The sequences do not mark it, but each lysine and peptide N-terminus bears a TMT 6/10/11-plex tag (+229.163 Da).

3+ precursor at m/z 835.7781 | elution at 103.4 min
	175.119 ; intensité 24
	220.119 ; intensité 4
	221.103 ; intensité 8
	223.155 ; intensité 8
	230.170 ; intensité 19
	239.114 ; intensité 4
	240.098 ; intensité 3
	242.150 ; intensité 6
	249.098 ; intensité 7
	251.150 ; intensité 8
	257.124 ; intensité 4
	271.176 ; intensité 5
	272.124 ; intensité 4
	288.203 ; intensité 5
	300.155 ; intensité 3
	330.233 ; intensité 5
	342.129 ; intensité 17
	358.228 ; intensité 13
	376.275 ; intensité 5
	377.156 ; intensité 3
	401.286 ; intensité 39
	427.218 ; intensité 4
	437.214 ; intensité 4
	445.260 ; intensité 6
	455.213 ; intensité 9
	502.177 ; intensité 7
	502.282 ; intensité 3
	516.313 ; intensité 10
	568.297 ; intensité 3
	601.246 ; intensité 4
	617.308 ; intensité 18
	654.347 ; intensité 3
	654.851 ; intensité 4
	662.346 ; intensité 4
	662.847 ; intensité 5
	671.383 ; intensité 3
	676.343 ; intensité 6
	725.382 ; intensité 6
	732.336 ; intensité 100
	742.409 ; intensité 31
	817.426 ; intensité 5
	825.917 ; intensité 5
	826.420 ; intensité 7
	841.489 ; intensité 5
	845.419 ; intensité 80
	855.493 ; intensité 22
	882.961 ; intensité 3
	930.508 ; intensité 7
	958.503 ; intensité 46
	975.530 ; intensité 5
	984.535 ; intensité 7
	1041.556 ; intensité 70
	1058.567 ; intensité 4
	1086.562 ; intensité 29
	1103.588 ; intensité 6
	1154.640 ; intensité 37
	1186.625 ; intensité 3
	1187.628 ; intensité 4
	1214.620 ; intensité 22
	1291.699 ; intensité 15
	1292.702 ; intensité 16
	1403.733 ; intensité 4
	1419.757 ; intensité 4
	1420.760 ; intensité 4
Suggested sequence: QSGDDLLQQHLGELPEDILR, probability 99%
Monoisotopic mass: 2504.3074 Da
Error: +2.0 ppm
Matched intensity: 88%
Source protein: LD21067p (PAPLA1, Q9VLS7)
Position in protein: 1331-1350
Protein's organism: Drosophila melanogaster
Residues whose order the peaks leave open: P15-E16
Peak identities: 175.119 y1+, 288.203 y2+, 401.286 y3+, 516.313 y4+, 742.409 y6+, 855.493 y7+, 984.535 y8+, 1041.556 y9+, 1154.640 y10+, 1291.699 y11+, 1419.757 y12+, 358.228 b1+, 445.260 b2+, 502.282 b3+, 617.308 b4+, 732.336 b5+, 845.419 b6+, 958.503 b7+, 1086.562 b8+, 1214.620 b9+, 676.343 b10++, 825.917 b13++, 271.176 y2-NH3+, 725.382 y6-NH3+, 330.233 a1+, 817.426 a6+, 930.508 a7+, 1058.567 a8+, 1186.625 a9+, 223.155 int HL-CO, 242.150 int LQ, 251.150 int HL, 257.124 int QQ, 300.155 int LGE, 342.129 int PED, 437.214 int HLGE, 455.213 int LPED, 568.297 int PEDIL, 230.170 whole tag, 826.420 b13++ 13C, 1187.628 a9+ 13C, 1292.702 y11+ 13C, 1420.760 y12+ 13C

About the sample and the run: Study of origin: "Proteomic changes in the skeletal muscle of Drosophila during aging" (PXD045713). The sample analysed here came from Drosophila melanogaster. The sample: run type: fraction series; strain: w1118; material: thorax (skeletal muscle), male; mixed conditions: age 1 week and 8 weeks; fraction: 7. For digestion, trypsin was used. Spectra from Orbitrap Fusion, fragmentation method HCD.